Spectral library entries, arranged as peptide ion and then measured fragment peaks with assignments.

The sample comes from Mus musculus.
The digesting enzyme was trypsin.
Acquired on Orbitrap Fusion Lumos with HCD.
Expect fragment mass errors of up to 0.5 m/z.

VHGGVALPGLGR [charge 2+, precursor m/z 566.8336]
129.11 [333], 147.19 [201], 157.13 [287] (y1-H2O), 166.04 [462], 183.15 [255]
187.27 [267], 209.14 [179] (a2), 220.17 [323], 233.12 [329], 237.18 [1000] (b2)
261.13 [219], 294.18 [186] (b3), 301.58 [94], 337.68 [161], 350.95 [158]
357.24 [109], 366.29 [93] (b8 2+), 399.72 [140], 416.16 [193], 467.89 [236]
482.35 [168] (y5-NH3), 485.52 [336], 494.94 [202], 499.34 [224] (y5), 517.19 [763] (y11 2+)
517.91 [473], 549.33 [409], 571.16 [247], 603.96 [126], 634.23 [176] (b7)
662.76 [156], 674.27 [577], 683.43 [253] (y7), 684.53 [180], 726.49 [221]
728.13 [123], 728.81 [187], 758.52 [97], 760.47 [97], 782.19 [98]
837.37 [131], 839.59 [103] (y9), 840.47 [114], 891.38 [132], 896.58 [991] (y10)
897.53 [810], 919.97 [52], 934.45 [80], 944.43 [51], 948.55 [146]
949.53 [154], 972.26 [66], 1013.38 [32], 1019.59 [87], 1020.54 [63]
1028.42 [46], 1032.64 [33], 1098.58 [50], 1113.56 [34], 1118.70 [18]
1124.22 [19], 1132.58 [17], 1141.74 [22], 1142.89 [19]
Confidence in the match: secure

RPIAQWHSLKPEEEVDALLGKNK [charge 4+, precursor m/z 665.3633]
129.06 [501] (a1 or y1-H2O), 147.21 [130] (y1), 157.07 [128], 173.17 [161], 183.10 [204]
185.12 [165], 201.13 [119], 211.19 [488], 213.24 [123], 227.19 [118]
244.10 [167] (y2-NH3), 261.10 [140] (y2), 310.30 [241], 313.32 [120], 337.31 [163]
340.89 [86], 367.31 [88] (b3), 372.27 [135] (y3-NH3 or y7 2+), 429.53 [161], 431.29 [271]
445.38 [333] (b7 2+), 446.25 [524] (y4), 456.72 [356], 488.89 [218] (b8 2+), 523.51 [238]
531.03 [222], 532.08 [262], 559.38 [627] (y5), 568.11 [562] (b14 3+), 569.03 [271]
639.47 [513] (b16 3+), 660.95 [1000] (parent-H2O 4+), 661.69 [458], 663.25 [665] (b17 3+), 700.96 [256] (b18 3+)
710.75 [245], 717.02 [505], 721.48 [239] (y13 2+), 784.56 [214], 786.70 [225]
804.46 [229], 841.75 [142], 844.42 [248], 851.63 [313] (b14 2+), 858.69 [168] (y8)
885.50 [159] (y16 2+), 901.29 [243] (b15 2+), 919.64 [315], 934.48 [193], 958.81 [171] (b16 2+)
969.76 [184], 994.20 [497] (b17 2+), 1032.61 [73], 1050.65 [188] (b18 2+), 1051.51 [93]
1066.91 [111], 1074.83 [369], 1086.73 [58] (y10), 1107.42 [99] (b19 2+), 1116.71 [56]
1117.66 [272], 1211.67 [39], 1215.82 [53] (y11), 1442.88 [40]
Confidence in the match: secure